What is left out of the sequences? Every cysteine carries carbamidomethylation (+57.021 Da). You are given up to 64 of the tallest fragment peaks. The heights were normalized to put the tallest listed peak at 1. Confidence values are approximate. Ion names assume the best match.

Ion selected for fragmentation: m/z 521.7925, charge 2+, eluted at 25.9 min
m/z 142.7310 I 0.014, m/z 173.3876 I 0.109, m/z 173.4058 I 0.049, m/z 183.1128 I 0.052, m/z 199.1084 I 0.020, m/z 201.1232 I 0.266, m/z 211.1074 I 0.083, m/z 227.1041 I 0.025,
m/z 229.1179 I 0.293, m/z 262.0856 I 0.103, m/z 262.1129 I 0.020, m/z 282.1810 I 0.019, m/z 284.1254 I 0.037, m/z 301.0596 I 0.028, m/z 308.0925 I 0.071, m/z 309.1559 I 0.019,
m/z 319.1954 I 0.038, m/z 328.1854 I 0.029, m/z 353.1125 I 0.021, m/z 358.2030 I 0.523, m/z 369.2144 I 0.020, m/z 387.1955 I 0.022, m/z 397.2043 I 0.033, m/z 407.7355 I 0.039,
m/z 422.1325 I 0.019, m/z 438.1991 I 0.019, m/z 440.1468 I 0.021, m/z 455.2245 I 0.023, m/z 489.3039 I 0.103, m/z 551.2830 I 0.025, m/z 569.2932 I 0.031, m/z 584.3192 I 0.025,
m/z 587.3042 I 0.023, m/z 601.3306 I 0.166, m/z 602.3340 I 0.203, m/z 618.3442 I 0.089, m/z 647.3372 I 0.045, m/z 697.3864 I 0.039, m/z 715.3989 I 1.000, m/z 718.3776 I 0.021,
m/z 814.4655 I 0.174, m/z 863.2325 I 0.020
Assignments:
* 199.11 = PE-CO internal
* 201.12 = a2+
* 211.11 = b2-H2O+
* 227.10 = PE internal
* 229.12 = b2+
* 284.13 = PEG internal
* 319.20 = y3+
* 328.19 = b3+
* 358.20 = y7++
* 397.20 = PEGL internal
* 407.74 = y8++
* 489.30 = y5+
* 569.29 = PEGLTA internal
* 618.34 = y6+
* 697.39 = y7-H2O+
* 715.40 = y7+
* 814.47 = y8+
Assignment: EVVPEGLTAK, firm
Chemical formula: C46H79N11O16
Theoretical neutral mass: 1041.5706 Da
Explained intensity: 71%
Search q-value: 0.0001
From protein: uroporphyrinogen-III C-methyltransferase (nasF, A0A0D8FYQ2)
Residues: 380-389
Protein's organism: Ferrimicrobium acidiphilum
Order not fixed by the main ion series: E1-V2, G6-L7, T8-K10

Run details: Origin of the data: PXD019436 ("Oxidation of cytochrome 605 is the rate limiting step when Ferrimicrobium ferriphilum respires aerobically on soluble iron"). The sample was taken from Ferrimicrobium acidiphilum DSM 19497. Conditions of this sample: run type: fraction series; strain: DSM 19497; material: cells; fraction: basic reverse phase fraction 04. The proteins were cleaved with trypsin. Instrument used: Orbitrap Fusion. Fragmentation used: HCD.